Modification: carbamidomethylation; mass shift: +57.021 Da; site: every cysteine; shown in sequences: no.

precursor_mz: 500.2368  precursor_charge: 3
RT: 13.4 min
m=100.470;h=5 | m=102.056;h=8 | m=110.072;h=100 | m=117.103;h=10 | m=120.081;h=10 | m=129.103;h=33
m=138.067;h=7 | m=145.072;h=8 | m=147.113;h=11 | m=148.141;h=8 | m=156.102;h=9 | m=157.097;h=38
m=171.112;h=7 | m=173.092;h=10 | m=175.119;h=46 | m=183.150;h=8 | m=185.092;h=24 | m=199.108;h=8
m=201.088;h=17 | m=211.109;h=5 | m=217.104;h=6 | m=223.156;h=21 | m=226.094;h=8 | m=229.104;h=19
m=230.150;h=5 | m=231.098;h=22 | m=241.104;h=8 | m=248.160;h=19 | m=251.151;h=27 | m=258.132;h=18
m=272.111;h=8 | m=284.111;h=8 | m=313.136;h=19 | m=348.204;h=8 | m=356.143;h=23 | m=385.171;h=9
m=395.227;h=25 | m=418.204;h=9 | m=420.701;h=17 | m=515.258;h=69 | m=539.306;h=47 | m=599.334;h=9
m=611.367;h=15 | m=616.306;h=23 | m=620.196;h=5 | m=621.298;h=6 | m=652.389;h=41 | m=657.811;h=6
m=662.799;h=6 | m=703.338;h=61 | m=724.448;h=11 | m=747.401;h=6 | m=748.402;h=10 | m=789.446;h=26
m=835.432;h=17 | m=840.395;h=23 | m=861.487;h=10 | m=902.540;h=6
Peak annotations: 102.06 immonium E | 110.07 immonium H | 157.10 a2 | 171.11 internal PT-CO | 175.12 y1 | 185.09 b2 | 199.11 internal PT | 223.16 internal LH-CO | 231.10 internal TE | 251.15 internal LH | 258.13 y5++ | 418.20 y4 | 420.70 y8++ | 515.26 y5 | 616.31 y6 | 657.81 y12++ | 662.80 b13++ | 703.34 y7 | 840.40 y8
Rank 1: SPTEMLHSTPAGDR
Conf.: very strong, 99%
PTMs: none
Formula: C61H99N19O23S
Calculated monoisotopic mass: 1497.6882 Da
Cleavages seen: 7 of 13
Observed mass: 1497.689 Da
Order taken from the database: S1-P2, T3-L6, A11-D13

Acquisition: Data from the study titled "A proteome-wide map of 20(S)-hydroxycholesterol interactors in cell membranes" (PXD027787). The origin of the sample is Mus musculus. Sample conditions: strain: NIH3T3; material: cell lysate; extract: biotinylated 20(S)-hydroxycholesterol probe pulldown. Proteolytic enzyme: trypsin. Ion dissociation was performed by HCD.